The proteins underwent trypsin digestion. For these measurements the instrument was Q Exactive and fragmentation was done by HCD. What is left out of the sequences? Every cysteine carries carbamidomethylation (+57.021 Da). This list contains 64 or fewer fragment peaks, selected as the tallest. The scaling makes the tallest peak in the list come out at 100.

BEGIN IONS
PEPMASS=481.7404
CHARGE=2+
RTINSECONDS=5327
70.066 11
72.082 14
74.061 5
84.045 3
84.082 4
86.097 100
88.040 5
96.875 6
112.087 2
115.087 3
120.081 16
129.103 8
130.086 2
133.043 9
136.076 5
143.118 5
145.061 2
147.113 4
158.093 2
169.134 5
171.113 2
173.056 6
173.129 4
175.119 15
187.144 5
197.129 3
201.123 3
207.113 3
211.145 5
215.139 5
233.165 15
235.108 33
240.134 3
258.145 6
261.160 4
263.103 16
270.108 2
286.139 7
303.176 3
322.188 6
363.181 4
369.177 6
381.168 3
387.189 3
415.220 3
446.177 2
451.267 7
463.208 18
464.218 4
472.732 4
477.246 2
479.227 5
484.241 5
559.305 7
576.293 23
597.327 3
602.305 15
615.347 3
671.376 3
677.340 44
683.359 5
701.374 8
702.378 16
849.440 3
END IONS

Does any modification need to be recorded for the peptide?
The answer is no.

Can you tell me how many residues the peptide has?
Residues: 8.

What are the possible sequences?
{"DGLTLCQR": "firm"}

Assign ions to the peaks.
{"Imm-T": 74.061, "Imm-Q-NH3": 84.045, "Imm-L/I": 86.097, "a1": 88.040, "Imm-R-NH3": 112.087, "Imm-C(cam)": 133.043, "GL-CO internal": 143.118, "a2": 145.061, "y1-NH3": 158.093, "GL internal": 171.113, "b2": 173.056, "y1": 175.119, "LT-CO internal": 187.144, "LT-H2O internal": 197.129, "LT internal": 215.139, "a3": 258.145, "b3": 286.139, "y2": 303.176, "b4-H2O": 369.177, "b4": 387.189, "y7-H2O^2": 415.220, "y3-NH3": 446.177, "y3": 463.208, "p-H2O^2": 472.732, "y4": 576.293, "y5": 677.340}

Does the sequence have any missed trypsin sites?
No missed cleavages.

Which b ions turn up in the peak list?
b2, b3 and b4.

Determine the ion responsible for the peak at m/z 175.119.
m/z 175.119 corresponds to y1, i.e. the last residue (R), charge 1+.

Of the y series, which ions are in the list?
y1, y2, y3, y4 and y5.